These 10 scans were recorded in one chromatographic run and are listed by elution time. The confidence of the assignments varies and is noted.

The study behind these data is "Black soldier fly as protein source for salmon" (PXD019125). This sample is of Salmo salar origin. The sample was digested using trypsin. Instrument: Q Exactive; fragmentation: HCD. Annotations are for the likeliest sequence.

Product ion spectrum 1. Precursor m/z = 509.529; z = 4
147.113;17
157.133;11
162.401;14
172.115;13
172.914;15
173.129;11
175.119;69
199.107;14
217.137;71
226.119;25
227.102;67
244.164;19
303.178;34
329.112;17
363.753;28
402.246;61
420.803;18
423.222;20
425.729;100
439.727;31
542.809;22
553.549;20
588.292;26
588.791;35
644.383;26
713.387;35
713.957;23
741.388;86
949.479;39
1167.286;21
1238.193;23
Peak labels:
741.388 b7
175.119 y1
402.246 y3
949.479 b9
588.791 b11++ iso1
303.178 y2
439.727 b8++
588.292 b11++
644.383 y5
542.809 y9++
Peptide call: IDRLDGAHAPELTNKVQR selected as M+2
Match probability: 0.90

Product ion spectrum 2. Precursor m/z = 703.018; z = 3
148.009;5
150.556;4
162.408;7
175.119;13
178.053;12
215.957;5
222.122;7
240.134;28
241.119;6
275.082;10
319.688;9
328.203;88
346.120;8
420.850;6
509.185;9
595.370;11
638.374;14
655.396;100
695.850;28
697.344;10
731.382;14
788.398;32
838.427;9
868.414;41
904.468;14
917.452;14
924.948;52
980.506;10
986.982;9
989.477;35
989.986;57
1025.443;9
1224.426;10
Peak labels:
655.396 y5
328.203 y5++
989.986 y16++ iso1
924.948 y15++
868.414 y14++
989.477 y16++
788.398 y13++
695.850 y11++
240.134 b2-H2O
731.382 y12++
638.374 y5-NH3
175.119 y1
275.082 C(+57.02)N internal
319.688 y5-NH3++
509.185 C(+57.02)NAY internal
346.120 C(+57.02)NA internal
241.119 b2-NH3
Peptide call: KEIC(+57.02)NAYTELNDPVRQR selected as M+1
Match probability: 0.99

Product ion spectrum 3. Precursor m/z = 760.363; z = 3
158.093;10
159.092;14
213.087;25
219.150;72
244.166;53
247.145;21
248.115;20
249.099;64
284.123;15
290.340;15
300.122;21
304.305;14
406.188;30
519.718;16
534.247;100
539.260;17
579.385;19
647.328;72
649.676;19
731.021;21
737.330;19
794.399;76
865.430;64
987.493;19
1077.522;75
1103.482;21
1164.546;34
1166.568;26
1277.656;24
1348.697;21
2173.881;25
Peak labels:
534.247 y4
794.399 y6
1077.522 y9
219.150 a2
647.328 y5
865.430 y7
1164.546 y10
406.188 y3
213.087 PD internal
247.145 b2
300.122 SPD internal
539.260 y9++
284.123 PDA internal
158.093 y1-NH3
Peptide call: VFEEC(+57.02)HKAISPDAFIQAC(+57.02)R selected as M+1
Match probability: 0.90

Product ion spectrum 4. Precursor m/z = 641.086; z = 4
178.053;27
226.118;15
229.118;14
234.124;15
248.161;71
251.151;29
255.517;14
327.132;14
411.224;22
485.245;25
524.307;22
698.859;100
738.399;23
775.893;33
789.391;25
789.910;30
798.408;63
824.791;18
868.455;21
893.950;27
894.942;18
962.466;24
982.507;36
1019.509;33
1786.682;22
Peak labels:
698.859 b12++
248.161 y2
982.507 b8
789.910 y14++
251.151 b2
789.391 b14-NH3++
738.399 y6
524.307 y4
411.224 y3
229.118 VE internal
Peptide call: IHAREIFDSRGNPTVEVDLYTK selected as M+1
Match probability: 0.90

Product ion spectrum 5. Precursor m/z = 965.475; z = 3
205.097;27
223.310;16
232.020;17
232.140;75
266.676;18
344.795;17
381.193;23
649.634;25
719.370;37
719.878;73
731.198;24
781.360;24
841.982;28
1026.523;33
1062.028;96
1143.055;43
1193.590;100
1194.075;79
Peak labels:
1193.590 y22++
232.140 y2
719.878 y13++ iso1
1143.055 y21++
719.370 y13++
205.097 b2
Peptide call: GFGFVTYAGVNEVDAAMEARPHKVDGR selected as M+1
Match probability: 0.60

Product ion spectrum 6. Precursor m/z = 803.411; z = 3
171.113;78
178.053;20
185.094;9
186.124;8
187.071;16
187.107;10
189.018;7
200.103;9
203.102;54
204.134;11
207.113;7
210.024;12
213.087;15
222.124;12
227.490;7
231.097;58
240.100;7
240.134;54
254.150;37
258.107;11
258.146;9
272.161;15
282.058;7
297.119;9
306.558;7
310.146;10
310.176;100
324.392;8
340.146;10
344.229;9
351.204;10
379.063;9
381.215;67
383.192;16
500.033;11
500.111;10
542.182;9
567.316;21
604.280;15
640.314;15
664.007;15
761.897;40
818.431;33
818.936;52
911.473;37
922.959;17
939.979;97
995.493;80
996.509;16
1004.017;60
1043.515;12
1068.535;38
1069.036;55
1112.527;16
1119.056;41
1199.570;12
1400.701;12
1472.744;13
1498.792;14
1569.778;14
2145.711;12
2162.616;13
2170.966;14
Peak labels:
310.176 y2
939.979 y17++
995.493 y18-NH3++
171.113 b2
381.215 y3
1004.017 y18++
231.097 TE internal
1069.036 y19++ iso1
203.102 TE-CO internal
240.134 SVA-H2O internal
818.936 y14++ iso1
1119.056 y20++
761.897 y13++
1068.535 y19++
254.150 b3-H2O
911.473 y16++
818.431 y14++
567.316 y5
187.071 GE internal
383.192 b4-H2O
272.161 b3
213.087 TE-H2O internal
258.107 EQ internal
187.107 SV internal
258.146 SVA internal
240.100 EQ-H2O internal
Peptide call: AVTEQGGELSNEERNLLSVAYK selected as M+1
Match probability: 0.90

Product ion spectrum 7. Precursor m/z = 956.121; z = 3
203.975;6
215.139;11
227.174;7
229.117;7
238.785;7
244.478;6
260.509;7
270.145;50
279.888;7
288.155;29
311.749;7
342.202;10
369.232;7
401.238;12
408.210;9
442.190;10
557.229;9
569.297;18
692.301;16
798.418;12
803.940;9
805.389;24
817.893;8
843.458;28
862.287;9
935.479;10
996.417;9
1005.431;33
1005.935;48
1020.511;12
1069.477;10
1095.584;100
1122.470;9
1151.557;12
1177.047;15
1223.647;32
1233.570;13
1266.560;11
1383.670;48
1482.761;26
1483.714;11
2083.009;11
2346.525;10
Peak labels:
270.145 b3-H2O
1005.935 y16++ iso1
1005.431 y16++
288.155 b3
805.389 y6
692.301 y5
401.238 b4
1151.557 y9
1069.477 y17++
342.202 LLD internal
996.417 y16-H2O++
Peptide call: SSILLDVKPWDDETDM(+15.99)AKLEEC(+57.02)VR selected as M+1
Match probability: 0.65
Also possible: SSILLDVKPWDDETDMSKLEEC(+57.02)VR selected as M+1 [0.25]
Different peptides fit this precursor.

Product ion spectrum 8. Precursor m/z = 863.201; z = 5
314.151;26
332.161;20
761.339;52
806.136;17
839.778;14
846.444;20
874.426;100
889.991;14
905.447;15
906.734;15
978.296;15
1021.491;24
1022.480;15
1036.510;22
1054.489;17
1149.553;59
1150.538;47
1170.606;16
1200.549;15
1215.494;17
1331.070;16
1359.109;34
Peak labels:
874.426 b7
1149.553 b9
761.339 b6
314.151 PSF-H2O internal
1021.491 b8
332.161 PSF internal
905.447 y7
Peptide call: FRC(+57.02)PEALFQPSFLGMESC(+57.02)GIHETTYNSIMKC(+57.02)DVDIR selected as M+3
Match probability: 0.45
Also possible: FRC(+57.02)PEALFQPSFLGM(+15.99)ESC(+57.02)GIHETTFNSIMKC(+57.02)DVDIR selected as M+3 [0.15]
Different peptides fit this precursor.

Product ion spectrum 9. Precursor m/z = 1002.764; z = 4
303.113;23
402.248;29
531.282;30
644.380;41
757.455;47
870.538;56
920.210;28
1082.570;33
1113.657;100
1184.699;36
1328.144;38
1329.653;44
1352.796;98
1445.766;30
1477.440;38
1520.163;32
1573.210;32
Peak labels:
1113.657 y10
1352.796 y13
870.538 y7
757.455 y6
644.380 y5
1328.144 b24++
1184.699 y11
531.282 y4
402.248 y3
303.113 AC(+57.02)A internal
Peptide call: SLLGKDVHFLKDC(+57.02)VGPDVEQAC(+57.02)ADPAAGSVILLENLR selected as M+1
Match probability: 0.60

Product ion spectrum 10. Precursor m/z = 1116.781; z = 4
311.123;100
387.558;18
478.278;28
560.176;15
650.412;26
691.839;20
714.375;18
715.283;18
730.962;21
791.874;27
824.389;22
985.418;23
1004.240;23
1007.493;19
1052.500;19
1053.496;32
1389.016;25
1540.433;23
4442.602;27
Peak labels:
311.123 y2
1053.496 b10 iso1
478.278 b4
824.389 b8
1052.500 b10
Peptide call: NIIHGSDSLDSANKEIALWFKPEEMVEYKSC(+57.02)QNGFLYE selected as M+2
Match probability: 0.45
Also possible: NIIHGSDSLDSANKEIALWFKPEEMVEYKSC(+57.02)QN(+0.98)GFLYE selected as M+1 [0.05]; NIIHGSDSLDSAN(+0.98)KEIALWFKPEEMVEYKSC(+57.02)QNGFLYE selected as M+1 [0.05]
A deamidated peptide is hard to tell from a heavier isotope of the unmodified one.